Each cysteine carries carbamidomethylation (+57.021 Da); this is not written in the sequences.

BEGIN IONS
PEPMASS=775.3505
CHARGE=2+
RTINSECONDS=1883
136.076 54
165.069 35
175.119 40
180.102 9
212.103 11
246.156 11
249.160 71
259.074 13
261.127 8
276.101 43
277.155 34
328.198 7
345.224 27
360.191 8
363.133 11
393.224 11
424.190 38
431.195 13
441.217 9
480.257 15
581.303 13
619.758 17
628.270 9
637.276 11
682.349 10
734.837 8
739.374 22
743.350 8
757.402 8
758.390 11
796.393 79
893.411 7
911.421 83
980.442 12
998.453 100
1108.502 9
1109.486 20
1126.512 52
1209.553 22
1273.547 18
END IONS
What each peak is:
136.076  Imm-Y
175.119  y1
246.156  y2
249.160  a2
261.127  int(IM[+15.9949])
276.101  int(M[+15.9949]Q)
277.155  b2
360.191  b3-CH4SO
363.133  int(M[+15.9949]QS)
393.224  y3
424.190  b3
480.257  y4
581.303  y5
628.270  y12-H2O(2+)
637.276  y12(2+)
682.349  y6
739.374  y7
743.350  prec-CH4SO(2+)
796.393  y8
893.411  y9-H2O
911.421  y9
980.442  y10-H2O
998.453  y10
1108.502  y11-H2O
1109.486  y11-NH3
1126.512  y11
1209.553  y12-CH4SO
1273.547  y12
Peptide: YIM[+15.9949]QSN[+0.9840]GGTTSFAR (prob. 0.99)
Chemical formula: C65H100N18O24S | Error: -0.9 ppm | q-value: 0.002

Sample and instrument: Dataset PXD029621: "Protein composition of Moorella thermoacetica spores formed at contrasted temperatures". The sample comes from Moorella thermoacetica ATCC 39073. Sample conditions: strain: ATCC 39073; material: spores; treatment: sporulation at 55 °C; medium: meat liver agar; extract: total spore protein extract. Proteins were digested with trypsin. Acquired on Exactive Plus with HCD.